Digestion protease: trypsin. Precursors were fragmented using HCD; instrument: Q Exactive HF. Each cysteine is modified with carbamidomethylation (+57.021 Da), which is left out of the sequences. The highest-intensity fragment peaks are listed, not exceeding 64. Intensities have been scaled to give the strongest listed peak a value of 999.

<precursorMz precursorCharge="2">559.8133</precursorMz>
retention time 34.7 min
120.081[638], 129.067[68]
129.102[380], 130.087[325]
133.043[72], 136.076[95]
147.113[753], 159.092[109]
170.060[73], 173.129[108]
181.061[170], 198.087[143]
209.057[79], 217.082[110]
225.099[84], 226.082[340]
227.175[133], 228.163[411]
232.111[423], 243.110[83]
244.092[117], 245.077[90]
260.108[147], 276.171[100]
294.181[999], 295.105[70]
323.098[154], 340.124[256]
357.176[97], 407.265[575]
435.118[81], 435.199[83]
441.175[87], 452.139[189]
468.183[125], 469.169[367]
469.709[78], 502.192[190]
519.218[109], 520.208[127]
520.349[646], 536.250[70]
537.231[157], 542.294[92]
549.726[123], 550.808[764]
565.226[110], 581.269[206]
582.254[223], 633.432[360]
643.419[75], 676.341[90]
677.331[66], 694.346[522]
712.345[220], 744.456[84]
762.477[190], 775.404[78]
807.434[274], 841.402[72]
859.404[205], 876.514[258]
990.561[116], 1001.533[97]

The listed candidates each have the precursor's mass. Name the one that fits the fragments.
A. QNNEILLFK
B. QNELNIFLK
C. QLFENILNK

A (QNNEILLFK).

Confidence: 99%
Peak annotations:
294.181 y2+
550.808 prec-H2O++
147.113 y1+
520.349 y4+
120.081 imm(F)
407.265 y3+
694.346 b6-H2O+
129.102 y1-H2O+
469.169 b4-NH3+
633.432 y5+
226.082 b2-NH3+
130.087 y1-NH3+
807.434 b7-H2O+
876.514 y7+
340.124 b3-NH3+
582.254 b5-NH3+
581.269 b5-H2O+
762.477 y6+
227.175 IL internal
468.183 b4-H2O+
244.092 NE internal
990.561 y8+
276.171 y2-H2O+
357.176 NEI internal
225.099 b2-H2O+
243.110 b2+